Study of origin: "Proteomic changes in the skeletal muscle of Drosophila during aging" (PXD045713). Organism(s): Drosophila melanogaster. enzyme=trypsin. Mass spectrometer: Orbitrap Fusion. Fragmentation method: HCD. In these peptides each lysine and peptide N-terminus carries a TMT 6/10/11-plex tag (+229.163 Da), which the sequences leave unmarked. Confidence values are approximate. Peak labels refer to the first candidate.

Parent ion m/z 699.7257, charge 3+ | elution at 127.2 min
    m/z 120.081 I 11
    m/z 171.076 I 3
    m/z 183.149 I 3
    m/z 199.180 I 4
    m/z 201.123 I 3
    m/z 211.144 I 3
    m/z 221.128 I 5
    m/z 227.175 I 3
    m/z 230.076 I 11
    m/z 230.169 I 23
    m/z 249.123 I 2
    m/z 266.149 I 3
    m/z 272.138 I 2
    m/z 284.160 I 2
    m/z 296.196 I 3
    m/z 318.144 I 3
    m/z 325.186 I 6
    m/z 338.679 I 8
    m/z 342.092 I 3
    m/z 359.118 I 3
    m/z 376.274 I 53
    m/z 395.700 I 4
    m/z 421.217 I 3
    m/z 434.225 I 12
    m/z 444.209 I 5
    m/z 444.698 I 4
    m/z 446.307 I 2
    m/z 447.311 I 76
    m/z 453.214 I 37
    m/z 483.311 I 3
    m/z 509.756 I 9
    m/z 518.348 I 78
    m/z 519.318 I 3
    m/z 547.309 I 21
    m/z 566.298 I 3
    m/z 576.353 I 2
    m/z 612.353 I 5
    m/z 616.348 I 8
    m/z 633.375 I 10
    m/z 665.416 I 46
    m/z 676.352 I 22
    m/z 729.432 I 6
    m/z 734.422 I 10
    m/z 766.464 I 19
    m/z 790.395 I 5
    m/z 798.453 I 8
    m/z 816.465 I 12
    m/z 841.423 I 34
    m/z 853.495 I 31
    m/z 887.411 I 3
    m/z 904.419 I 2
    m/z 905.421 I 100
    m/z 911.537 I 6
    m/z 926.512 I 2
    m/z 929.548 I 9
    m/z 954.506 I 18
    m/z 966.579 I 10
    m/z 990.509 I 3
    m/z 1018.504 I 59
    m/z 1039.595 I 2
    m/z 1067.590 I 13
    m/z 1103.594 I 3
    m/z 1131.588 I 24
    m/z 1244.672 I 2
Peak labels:
mz,ion
376.274,y1 +K
447.311,y2 +A
518.348,y3 +A
665.416,y4 +F
766.464,y5 +T
853.495,y6 +S
966.579,y7 +L
434.225,b2 +GM[Oxidation]
547.309,b3 +L
676.352,b4 +E
790.395,b5 +N
905.421,b6 +D
1018.504,b7 +L
1131.588,b8 +L
1244.672,b9 +L
483.311,b3-64
612.353,b4-64
841.423,b6-64
887.411,b6-18
954.506,b7-64
1067.590,b8-64
519.318,a3
990.509,a7
1103.594,a8
199.180,int LL-28
201.123,int LS
221.128,int TF-28
227.175,int LL
230.076,int ND
249.123,int TF
359.118,int END
120.081,imm. F
230.169,intact tag
Possible peptides:
  GM[Oxidation]LENDLLLSTFAAK - 0.99
Monoisotopic mass: 2096.1593 Da
Cleavages seen: 13 of 14
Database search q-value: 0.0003
Species: Drosophila melanogaster
Precursor neutral mass: 2096.155 Da